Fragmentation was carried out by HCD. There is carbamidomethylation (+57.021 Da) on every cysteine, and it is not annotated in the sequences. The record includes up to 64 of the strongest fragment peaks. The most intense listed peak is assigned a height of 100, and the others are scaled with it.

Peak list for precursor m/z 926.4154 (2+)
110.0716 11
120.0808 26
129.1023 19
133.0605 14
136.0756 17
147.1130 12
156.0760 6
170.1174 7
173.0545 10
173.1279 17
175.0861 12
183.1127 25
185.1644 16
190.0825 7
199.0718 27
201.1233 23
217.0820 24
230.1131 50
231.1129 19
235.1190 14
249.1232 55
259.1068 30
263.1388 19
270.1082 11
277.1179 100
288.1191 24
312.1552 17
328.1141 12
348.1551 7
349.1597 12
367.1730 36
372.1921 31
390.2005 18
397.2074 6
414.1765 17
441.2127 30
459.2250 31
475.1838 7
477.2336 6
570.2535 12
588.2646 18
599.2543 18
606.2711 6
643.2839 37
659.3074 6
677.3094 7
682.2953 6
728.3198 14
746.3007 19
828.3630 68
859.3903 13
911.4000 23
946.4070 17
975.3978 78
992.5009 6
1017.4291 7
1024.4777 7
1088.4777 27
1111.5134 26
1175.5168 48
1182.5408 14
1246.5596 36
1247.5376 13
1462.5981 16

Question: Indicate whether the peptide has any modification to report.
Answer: Yes. Reportable: oxidation on M9.

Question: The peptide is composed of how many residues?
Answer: Peptide length = 16 residues.

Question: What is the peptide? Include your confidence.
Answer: EFLSEASIM(ox)GQFEHPN (0.99)

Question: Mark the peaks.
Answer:
110.0716: imm H
120.0808: imm F
133.0605: y(1)
173.1279: int LS-CO
183.1127: int LS-H2O
199.0718: int SE-H2O
201.1233: int LS
217.0820: int SE
230.1131: y(2)
235.1190: int HP
249.1232: a(2)
259.1068: b(2)-H2O
270.1082: int SEA-H2O
277.1179: b(2)
288.1191: int SEA
349.1597: y(3)-H2O
367.1730: y(3)
372.1921: b(3)-H2O
390.2005: b(3)
414.1765: int FEH
459.2250: b(4)-H2O
477.2336: b(4)
588.2646: y(10)²⁺
606.2711: b(5)
643.2839: y(5)
659.3074: b(6)-H2O
677.3094: b(6)
828.3630: y(7)
911.4000: y(8)-CH4SO
975.3978: y(8)
1024.4777: b(9)
1088.4777: y(9)
1111.5134: y(10)-CH4SO
1175.5168: y(10)
1246.5596: y(11)
1462.5981: y(13)

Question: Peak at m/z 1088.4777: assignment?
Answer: That peak, m/z 1088.4777, is y(9): the last 9 residues (IMGQFEHPN), charge 1+.

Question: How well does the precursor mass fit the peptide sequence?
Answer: We calculate m/z 926.4145, so the error is +0.9 ppm.

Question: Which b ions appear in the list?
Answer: b2, b3, b4, b5, b6 and b9.

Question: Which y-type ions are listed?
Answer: y1, y2, y3, y5, y7, y8, y9, y10, y11 and y13.